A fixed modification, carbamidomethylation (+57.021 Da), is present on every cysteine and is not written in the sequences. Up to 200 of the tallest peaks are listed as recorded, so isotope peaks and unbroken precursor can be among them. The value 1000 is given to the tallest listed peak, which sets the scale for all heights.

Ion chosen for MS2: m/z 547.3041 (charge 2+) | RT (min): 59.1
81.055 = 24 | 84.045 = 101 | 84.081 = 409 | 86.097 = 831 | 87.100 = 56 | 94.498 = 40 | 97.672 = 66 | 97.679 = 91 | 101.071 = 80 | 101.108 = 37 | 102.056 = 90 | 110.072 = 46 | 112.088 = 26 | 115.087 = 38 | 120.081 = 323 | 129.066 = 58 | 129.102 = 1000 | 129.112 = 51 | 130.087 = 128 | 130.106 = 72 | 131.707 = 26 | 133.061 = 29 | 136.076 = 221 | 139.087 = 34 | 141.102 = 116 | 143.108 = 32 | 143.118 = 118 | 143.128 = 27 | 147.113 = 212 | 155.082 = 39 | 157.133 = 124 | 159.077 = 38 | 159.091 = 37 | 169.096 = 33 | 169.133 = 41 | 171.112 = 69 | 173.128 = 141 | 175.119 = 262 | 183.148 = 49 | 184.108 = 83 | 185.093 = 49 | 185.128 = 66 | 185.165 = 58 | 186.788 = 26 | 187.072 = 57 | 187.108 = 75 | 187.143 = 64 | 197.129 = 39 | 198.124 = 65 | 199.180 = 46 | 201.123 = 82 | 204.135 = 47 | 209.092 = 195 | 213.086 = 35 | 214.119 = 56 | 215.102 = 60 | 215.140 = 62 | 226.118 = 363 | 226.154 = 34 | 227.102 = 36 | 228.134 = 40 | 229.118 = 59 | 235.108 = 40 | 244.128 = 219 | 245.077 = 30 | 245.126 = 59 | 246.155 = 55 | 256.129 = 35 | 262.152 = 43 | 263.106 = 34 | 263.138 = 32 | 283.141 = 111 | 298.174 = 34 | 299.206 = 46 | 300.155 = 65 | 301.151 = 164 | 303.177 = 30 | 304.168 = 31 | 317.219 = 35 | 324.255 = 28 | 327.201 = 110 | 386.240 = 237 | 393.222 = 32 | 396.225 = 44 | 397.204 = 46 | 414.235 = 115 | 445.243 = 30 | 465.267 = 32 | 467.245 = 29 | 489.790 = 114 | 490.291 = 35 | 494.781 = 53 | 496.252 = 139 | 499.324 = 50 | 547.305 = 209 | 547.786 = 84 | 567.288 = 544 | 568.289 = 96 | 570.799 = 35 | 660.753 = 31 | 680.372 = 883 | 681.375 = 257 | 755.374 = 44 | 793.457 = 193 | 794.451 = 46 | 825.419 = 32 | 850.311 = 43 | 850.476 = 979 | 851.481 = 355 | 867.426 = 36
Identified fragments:
850.476: y8
680.372: y6
86.097: imm L/I
567.288: y5
84.081: imm K-NH3
226.118: b2-H2O
851.481: y8 isotope
120.081: imm F
175.119: y1
681.375: y6 isotope
386.240: a4
244.128: b2
547.305: precursor^2+
793.457: y7
301.151: b3
496.252: y4
157.133: IA-CO internal
143.118: GI-CO internal
414.235: b4
489.790: y9^2+
283.141: b3-H2O
568.289: y5 isotope
171.112: GI internal
185.128: IA internal
245.126: y2-NH3
87.100: imm L/I isotope
129.112: imm R
397.204: b4-NH3
299.206: KGI internal
396.225: b4-H2O
262.152: y2
235.108: SF internal
159.077: AS internal
101.108: imm K
227.102: b2-NH3
490.291: y9^2+ isotope
112.088: imm R-NH3
Proposed peptide: N[Deamidated]KGIIASFSR
Estimated probability: 0.99
Modified residues: deamidation on N1
Formula: C48H80N14O15
Monoisotopic mass: 1092.5928 Da
Backbone bonds with an ion: 8 of 9
Precursor neutral mass: 1092.594 Da
Residues whose order the peaks leave open: S7-F8

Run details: Proteins were cut into peptides with trypsin. Fragmentation: HCD; instrument: Q Exactive Plus.